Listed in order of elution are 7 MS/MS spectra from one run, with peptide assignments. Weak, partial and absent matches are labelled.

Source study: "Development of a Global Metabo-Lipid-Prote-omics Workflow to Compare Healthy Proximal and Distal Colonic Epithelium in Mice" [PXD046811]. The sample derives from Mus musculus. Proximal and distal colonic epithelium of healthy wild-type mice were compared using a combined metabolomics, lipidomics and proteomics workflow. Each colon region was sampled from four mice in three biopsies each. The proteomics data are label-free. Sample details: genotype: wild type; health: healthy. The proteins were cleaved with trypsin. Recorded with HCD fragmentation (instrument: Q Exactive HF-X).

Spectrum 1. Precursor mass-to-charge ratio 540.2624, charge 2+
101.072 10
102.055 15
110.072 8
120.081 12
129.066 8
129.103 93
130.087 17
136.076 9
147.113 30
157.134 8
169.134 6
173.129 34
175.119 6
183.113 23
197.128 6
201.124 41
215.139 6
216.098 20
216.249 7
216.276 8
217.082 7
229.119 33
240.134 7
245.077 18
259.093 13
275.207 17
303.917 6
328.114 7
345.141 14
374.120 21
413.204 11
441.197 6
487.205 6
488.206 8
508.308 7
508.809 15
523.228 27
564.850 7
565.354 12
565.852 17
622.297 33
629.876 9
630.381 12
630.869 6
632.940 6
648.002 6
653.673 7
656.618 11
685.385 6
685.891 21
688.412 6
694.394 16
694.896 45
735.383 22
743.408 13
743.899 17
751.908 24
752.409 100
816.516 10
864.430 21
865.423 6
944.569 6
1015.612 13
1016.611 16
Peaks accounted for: 622.297 [y5] | 523.228 [y4] | 735.383 [y6] | 864.430 [y7] | 216.098 [b2] | 102.055 [immonium E] | 345.141 [b3] | 328.114 [b3-17] | 175.119 [y1] | 441.197 [b4-17]
Match: TNELVC(cam)TSR
Certainty: 90%
Explained intensity: 16% | Bonds covered: 5 of 8 | Species: Mus musculus | Measured neutral mass: 1078.510 Da

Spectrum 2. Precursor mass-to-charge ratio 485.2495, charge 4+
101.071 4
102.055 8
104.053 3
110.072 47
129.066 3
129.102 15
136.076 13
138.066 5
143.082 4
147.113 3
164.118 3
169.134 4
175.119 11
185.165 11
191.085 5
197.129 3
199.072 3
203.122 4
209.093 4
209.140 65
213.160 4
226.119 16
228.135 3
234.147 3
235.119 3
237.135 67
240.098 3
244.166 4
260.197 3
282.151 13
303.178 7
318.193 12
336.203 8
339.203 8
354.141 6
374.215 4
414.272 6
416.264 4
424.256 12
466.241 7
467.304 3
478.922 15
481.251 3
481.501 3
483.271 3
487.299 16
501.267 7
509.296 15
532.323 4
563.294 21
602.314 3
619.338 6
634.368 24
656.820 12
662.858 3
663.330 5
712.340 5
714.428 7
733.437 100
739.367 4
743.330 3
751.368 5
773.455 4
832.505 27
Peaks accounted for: 110.072 [immonium H] | 129.102 [y1-18] | 656.820 [y11^2] | 185.165 [a2] | 336.203 [y6-18^2] | 712.340 [y12-17^2] | 101.071 [immonium Q] | 213.160 [b2] | 147.113 [y1] | 234.147 [y2]
Match: VLADVQPC(cam)HDNDKIVSK
Certainty: 90%
Explained intensity: 16% | Bonds covered: 4 of 16 | Species: Mus musculus | Measured neutral mass: 1936.969 Da
Apparently also in the isolation window: HVVFIAQR, charge 2, m/z 485.29; its peaks: 175.119 [y1] | 237.135 [b2] | 303.178 [y2] | 374.215 [y3] | 483.271 [b4] | 487.299 [y4] | 634.368 [y5] | 733.437 [y6] | 832.505 [y7]

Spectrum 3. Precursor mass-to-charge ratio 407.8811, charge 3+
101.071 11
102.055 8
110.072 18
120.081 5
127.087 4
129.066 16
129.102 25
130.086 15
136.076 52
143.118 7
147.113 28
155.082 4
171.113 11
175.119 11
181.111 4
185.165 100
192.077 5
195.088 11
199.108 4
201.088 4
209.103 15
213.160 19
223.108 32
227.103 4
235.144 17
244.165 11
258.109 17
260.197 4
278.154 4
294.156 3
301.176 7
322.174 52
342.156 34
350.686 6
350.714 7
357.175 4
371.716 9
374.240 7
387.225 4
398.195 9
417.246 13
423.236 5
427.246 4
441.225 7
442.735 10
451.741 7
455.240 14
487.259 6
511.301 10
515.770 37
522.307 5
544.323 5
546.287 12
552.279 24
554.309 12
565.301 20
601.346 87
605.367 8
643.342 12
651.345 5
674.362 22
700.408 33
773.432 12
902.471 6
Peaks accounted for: 136.076 [immonium Y] | 110.072 [immonium H] | 175.119 [y1] | 442.735 [b7^2] | 451.741 [y7^2] | 350.686 [b5^2] | 902.471 [y7]
Match: RYHRSSPYR
Certainty: 50%
Not ruled out: anything else - 50%
Measured neutral mass: 1220.621 Da

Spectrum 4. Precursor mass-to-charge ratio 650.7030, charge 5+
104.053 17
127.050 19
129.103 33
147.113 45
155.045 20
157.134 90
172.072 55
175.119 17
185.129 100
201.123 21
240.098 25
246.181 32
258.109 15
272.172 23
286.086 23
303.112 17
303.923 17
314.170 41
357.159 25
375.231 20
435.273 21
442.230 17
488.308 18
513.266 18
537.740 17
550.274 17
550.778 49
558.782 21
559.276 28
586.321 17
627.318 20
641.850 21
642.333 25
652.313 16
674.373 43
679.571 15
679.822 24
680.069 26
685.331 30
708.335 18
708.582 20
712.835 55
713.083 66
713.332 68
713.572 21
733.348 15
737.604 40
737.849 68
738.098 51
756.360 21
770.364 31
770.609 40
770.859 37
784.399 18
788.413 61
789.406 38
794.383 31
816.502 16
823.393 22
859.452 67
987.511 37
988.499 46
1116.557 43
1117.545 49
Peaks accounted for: 172.072 [b2] | 794.383 [y20^3] | 286.086 [b3-17] | 823.393 [y21^3] | 756.360 [y6] | 627.318 [y5] | 375.231 [y3] | 155.045 [b2-17] | 175.119 [y1] | 104.053 [immonium M] | 303.112 [b3]
Match: GNMVDQHSPEEGTRPHFITC(cam)TVEHDSIR
Certainty: 90%
Explained intensity: 13% | Bonds covered: 8 of 27 | Species: Mus musculus | Measured neutral mass: 3248.479 Da
Apparently also in the isolation window: ALEQANGELEVK, charge 2, m/z 650.84; its peaks: 147.113 [y1] | 185.129 [b2] | 246.181 [y2] | 314.170 [b3] | 442.230 [b4] | 488.308 [y4] | 513.266 [b5] | 674.373 [y6] | 788.413 [y7] | 859.452 [y8] | 987.511 [y9] | 1116.557 [y10]

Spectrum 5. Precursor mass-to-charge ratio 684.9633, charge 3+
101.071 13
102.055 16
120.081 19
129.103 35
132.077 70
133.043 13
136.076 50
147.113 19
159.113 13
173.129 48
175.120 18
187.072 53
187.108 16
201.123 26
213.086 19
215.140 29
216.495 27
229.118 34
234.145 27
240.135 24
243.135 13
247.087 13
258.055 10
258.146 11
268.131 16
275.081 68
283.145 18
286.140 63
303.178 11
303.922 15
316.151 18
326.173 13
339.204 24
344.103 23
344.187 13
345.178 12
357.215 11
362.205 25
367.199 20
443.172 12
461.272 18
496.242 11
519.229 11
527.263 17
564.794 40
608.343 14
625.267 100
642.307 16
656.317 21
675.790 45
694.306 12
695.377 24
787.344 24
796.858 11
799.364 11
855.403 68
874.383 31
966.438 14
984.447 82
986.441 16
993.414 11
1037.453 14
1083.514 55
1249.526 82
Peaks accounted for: 625.267 [y10^2] | 1249.526 [y10] | 275.081 [b2] | 136.076 [immonium Y] | 675.790 [y11^2] | 874.383 [y7] | 787.344 [y6] | 344.103 [b3-18] | 656.317 [y5] | 316.151 [internal-SVE] | 175.120 [y1] | 527.263 [y4] | 102.055 [immonium E] | 1037.453 [y8] | 101.071 [immonium Q] | 247.087 [a2] | 133.043 [immonium C(cam)] | 443.172 [b4-18] | 796.858 [y13^2] | 519.229 [y8^2] | 303.178 [y2] | 258.055 [b2-17]
Match: NC(cam)SVELTPDYSMESHQR
Certainty: 99%
Explained intensity: 36% | Bonds covered: 11 of 16 | Species: Mus musculus | Measured neutral mass: 2051.868 Da

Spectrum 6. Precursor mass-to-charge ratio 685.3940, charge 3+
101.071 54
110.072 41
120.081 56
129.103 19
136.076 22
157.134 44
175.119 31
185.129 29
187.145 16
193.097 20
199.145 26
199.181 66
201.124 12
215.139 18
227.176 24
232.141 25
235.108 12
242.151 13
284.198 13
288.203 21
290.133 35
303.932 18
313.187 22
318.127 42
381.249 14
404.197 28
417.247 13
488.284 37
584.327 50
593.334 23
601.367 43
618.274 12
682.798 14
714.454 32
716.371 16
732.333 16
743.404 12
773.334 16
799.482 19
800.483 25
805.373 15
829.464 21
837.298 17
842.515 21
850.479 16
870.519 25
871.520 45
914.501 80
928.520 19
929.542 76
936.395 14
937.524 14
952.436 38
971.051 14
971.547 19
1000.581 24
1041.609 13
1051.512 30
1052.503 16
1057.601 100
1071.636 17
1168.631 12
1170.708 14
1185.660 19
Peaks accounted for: 914.501 [y17^2] | 199.181 [a2] | 101.071 [immonium Q] | 175.119 [y1] | 227.176 [b2] | 829.464 [y7] | 971.547 [y18^2+i] | 928.520 [y8] | 850.479 [y15^2] | 716.371 [y6] | 971.051 [y18^2] | 284.198 [b3] | 1041.609 [y9] | 743.404 [y13^2]
Match: ILGATIDNSKIVLQIDNAR
Certainty: 99%
Explained intensity: 23% | Bonds covered: 10 of 18 | Species: Mus musculus | Measured neutral mass: 2053.160 Da

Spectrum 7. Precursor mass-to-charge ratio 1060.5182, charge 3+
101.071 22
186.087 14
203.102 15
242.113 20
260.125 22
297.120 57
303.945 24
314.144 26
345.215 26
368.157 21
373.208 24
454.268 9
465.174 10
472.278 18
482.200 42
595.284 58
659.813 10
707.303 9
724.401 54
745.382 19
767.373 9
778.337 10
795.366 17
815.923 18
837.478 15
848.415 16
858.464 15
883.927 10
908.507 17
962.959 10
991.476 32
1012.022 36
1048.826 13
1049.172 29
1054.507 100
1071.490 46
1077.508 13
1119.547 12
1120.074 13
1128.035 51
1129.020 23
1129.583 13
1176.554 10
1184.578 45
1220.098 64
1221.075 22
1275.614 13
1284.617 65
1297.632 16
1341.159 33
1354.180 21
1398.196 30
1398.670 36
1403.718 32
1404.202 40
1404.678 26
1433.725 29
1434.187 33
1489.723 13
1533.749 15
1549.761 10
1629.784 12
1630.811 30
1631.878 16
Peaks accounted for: 1054.507 [precursor-18^3] | 1284.617 [y23^2] | 1220.098 [y22^2] | 595.284 [b6-17] | 297.120 [b3-17] | 1128.035 [y20^2] | 1071.490 [y19^2] | 1184.578 [y21^2] | 482.200 [b5-17] | 1341.159 [y24^2] | 991.476 [y18^2] | 1398.196 [y25^2] | 314.144 [b3] | 101.071 [a1] | 368.157 [b4-17] | 745.382 [y6] | 795.366 [b8-17] | 858.464 [y7] | 186.087 [b2] | 1275.614 [y23-18^2] | 1629.784 [y14] | 883.927 [y15^2] | 962.959 [y17^2] | 767.373 [b15-17^2]
Match: QGQANLEALLC(cam)GGTHGPC(cam)SQEILAQREEL
Certainty: 99%
Explained intensity: 50% | Bonds covered: 15 of 28 | Species: Mus musculus | Measured neutral mass: 3178.533 Da